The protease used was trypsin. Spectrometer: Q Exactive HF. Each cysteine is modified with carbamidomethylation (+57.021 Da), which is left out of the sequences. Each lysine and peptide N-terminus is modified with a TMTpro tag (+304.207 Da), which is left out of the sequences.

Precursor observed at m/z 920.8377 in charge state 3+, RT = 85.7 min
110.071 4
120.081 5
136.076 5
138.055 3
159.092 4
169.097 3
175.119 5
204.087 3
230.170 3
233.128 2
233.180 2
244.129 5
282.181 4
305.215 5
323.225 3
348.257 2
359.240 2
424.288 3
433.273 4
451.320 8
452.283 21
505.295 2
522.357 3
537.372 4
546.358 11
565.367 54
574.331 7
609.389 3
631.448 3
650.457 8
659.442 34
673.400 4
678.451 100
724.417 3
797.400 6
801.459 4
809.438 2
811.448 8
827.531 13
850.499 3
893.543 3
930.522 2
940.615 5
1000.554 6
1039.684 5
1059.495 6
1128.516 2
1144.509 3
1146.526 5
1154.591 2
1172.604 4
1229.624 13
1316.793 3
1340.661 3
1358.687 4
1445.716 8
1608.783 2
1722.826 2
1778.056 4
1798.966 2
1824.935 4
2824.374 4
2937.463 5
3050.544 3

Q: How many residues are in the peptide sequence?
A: The peptide has 23 residues.

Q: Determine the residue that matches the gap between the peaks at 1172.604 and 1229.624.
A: A difference of 57.020 is observed; it matches glycine (G), residue mass 57.021.

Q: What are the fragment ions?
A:
ion	m/z
y1	175.119
y3	359.240
y5	574.331
y6	673.400
y7	801.459
y9	1000.554
y11	1172.604
y12	1229.624
b1	433.273
b2	546.358
b3	659.442
b5	827.531
b6	940.615
b7	1039.684
b9	1316.793
y11-H2O	1154.591
y13-NH3	1340.661
a3	631.448
internal IPA	282.181
imm(Y)	136.076
intact tag	305.215

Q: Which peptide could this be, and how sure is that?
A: QLIPALVNYSQGGDAQQVSQAIR (99%)

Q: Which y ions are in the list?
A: y1, y3, y5, y6, y7, y9, y11 and y12.

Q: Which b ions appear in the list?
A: b1, b2, b3, b5, b6, b7 and b9.

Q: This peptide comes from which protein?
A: Vacuolar protein sorting-associated protein 18 homolog (Vps18, F7F0E9), residues 625 to 647.